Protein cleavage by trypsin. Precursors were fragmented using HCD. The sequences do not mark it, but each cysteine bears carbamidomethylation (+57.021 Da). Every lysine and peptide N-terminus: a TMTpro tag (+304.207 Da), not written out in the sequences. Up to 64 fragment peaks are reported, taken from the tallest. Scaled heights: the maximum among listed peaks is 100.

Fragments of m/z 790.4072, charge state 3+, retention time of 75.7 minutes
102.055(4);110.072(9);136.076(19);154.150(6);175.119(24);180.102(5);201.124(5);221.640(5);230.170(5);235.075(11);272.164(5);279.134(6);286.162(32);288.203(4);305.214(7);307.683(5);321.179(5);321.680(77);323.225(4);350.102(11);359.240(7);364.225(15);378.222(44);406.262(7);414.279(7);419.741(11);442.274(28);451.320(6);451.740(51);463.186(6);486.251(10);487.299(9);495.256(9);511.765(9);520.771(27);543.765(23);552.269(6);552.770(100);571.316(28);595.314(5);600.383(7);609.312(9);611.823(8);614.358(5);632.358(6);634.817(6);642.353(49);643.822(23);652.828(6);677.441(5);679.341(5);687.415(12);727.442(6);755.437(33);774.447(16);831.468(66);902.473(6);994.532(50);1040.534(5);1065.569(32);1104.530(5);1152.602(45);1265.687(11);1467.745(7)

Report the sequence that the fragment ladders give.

With m/z 790.4072 and charge 3+, the precursor has a neutral mass of 2368.200 Da.

y series, reading in from the C-terminus, initial value water plus a proton (19.018):
y1 175.119: +156.101 = R
y2 288.203: +113.084 = L/I
y3 359.240: +71.037 = A
y4 487.299: +128.059 = Q
y5 600.383: +113.084 = L/I
y6 687.415: +87.032 = S
y7 774.447: +87.032 = S
y8 831.468: +57.021 = G
y9 994.532: +163.064 = Y
y10 1065.569: +71.037 = A
y11 1152.602: +87.033 = S
y12 1265.687: +113.085 = L/I
y14 1467.745: +202.058 = a gap that may be A + M, or D + S (this step gives no order)
What is left from the last y ion to MH+: 901.46 = an open gap

b series (read from the N-terminus; start 1.007, a proton):
b1 442.274: +441.267 = H with the terminal +304.21
b2 571.316: +129.042 = E
b3 642.353: +71.037 = A
b4 755.437: +113.084 = L/I
b5 902.473: +147.036 = M(+15.99)
b7 1104.530: +202.057 = a gap that may be D + S (this step gives no order)

That gives HEALM(+15.99)<gap 202.057>LSAYGSSLQALR; these steps do not settle the rest. I and L are not distinguished.

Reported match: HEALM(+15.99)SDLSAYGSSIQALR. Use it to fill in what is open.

202.057: SD, 202.059 by calculation
Calculated mass 2368.202 Da; observed 2368.200 Da.

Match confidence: confident, 99%
What each peak is: 175.119 -> y_1 | 288.203 -> y_2 | 359.240 -> y_3 | 487.299 -> y_4 | 600.383 -> y_5 | 687.415 -> y_6 | 774.447 -> y_7 | 831.468 -> y_8 | 994.532 -> y_9 | 1065.569 -> y_10 | 1152.602 -> y_11 | 1265.687 -> y_12 | 1467.745 -> y_14 | 442.274 -> b_1 | 221.640 -> b_1++ | 571.316 -> b_2 | 286.162 -> b_2++ | 642.353 -> b_3 | 321.680 -> b_3++ | 755.437 -> b_4 | 378.222 -> b_4++ | 902.473 -> b_5 | 451.740 -> b_5++ | 495.256 -> b_6++ | 1104.530 -> b_7 | 552.770 -> b_7++ | 609.312 -> b_8++ | 652.828 -> b_9++ | 486.251 -> b_6-H2O++ | 1040.534 -> b_7-CH4SO | 543.765 -> b_7-H2O++ | 643.822 -> b_9-H2O++ | 679.341 -> b_10-H2O++ | 414.279 -> a_1 | 614.358 -> a_3 | 727.442 -> a_4 | 201.124 -> internal LS | 235.075 -> internal M(+15.99)S | 350.102 -> internal M(+15.99)SD | 463.186 -> internal LM(+15.99)SD | 102.055 -> imm E | 110.072 -> imm H | 136.076 -> imm Y | 305.214 -> intact tag